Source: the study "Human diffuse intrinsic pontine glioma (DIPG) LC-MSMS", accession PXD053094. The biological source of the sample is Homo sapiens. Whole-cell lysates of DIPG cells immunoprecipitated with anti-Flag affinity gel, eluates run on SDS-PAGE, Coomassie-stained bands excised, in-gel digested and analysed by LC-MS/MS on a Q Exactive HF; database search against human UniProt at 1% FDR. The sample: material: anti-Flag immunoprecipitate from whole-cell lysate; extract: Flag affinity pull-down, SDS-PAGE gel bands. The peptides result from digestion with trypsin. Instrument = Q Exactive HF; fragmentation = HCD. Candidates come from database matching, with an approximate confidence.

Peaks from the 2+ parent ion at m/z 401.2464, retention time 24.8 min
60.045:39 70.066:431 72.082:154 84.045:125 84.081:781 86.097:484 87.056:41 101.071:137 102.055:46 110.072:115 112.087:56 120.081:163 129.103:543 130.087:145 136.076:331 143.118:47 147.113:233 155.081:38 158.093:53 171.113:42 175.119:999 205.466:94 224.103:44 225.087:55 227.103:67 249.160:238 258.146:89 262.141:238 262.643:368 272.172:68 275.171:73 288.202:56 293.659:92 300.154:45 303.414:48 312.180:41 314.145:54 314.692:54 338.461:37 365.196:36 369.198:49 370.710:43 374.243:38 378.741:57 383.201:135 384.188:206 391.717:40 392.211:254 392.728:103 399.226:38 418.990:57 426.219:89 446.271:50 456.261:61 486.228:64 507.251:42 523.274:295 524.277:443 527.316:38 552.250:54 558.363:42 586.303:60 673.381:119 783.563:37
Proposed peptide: KDALVQK
ID confidence: very high, 98%
PTMs: none
Elemental formula: C35H64N10O11
Protein's organism: Homo sapiens
Observed mass: 800.478 Da
What each peak is: imm(V) (72.082); imm(Q-NH3) (84.045); imm(K-NH3) (84.081); imm(L/I) (86.097); imm(Q) (101.071); y1-H2O (129.103); y1-NH3 (130.087); y1 (147.113); b2-NH3 (227.103); y2-NH3 (258.146); y2 (275.171); y3 (374.243); precursor-NH3^2+ (392.728); b5 (527.316); y5 (558.363); y6 (673.381)